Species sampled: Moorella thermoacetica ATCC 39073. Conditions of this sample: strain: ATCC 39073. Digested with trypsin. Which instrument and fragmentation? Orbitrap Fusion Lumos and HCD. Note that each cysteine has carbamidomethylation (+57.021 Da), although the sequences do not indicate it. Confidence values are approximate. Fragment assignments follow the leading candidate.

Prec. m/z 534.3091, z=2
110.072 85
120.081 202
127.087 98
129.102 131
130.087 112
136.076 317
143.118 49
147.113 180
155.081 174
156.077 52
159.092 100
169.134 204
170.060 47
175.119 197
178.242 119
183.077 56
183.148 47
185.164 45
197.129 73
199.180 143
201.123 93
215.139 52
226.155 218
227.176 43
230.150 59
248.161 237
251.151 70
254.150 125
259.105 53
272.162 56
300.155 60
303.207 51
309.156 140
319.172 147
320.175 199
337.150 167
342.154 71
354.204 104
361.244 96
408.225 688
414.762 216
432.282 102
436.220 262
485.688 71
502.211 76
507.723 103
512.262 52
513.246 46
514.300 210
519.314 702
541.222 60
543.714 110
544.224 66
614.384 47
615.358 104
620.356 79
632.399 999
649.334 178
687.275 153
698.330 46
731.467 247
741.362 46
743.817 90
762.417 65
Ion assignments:
147.11  y1 +K
248.16  y2 +T
361.24  y3 +L
432.28  y4 +A
519.31  y5 +S
632.40  y6 +L
731.47  y7 +V
414.76  y8++ +P
183.08  b2 +[Gln->pyro-Glu]-QA
337.15  b4 +GP
436.22  b5 +V
129.10  y1-H2O
130.09  y1-NH3
230.15  y2-H2O
614.38  y6-H2O
155.08  a2
309.16  a4
408.23  a5
169.13  int PV-CO
197.13  int PV
201.12  int LS
215.14  int LT
254.15  int GPV
272.16  int LSA
Leading candidate: [Gln->pyro-Glu]-QAGPVLSALTK (0.99)
Modifications: cyclisation to pyroglutamate on the N-terminus
Monoisotopic mass: 1066.6023 Da
Precursor mass error: +1.3 ppm
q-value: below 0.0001
Observed mass: 1066.604 Da
Order taken from the database: Q1-A2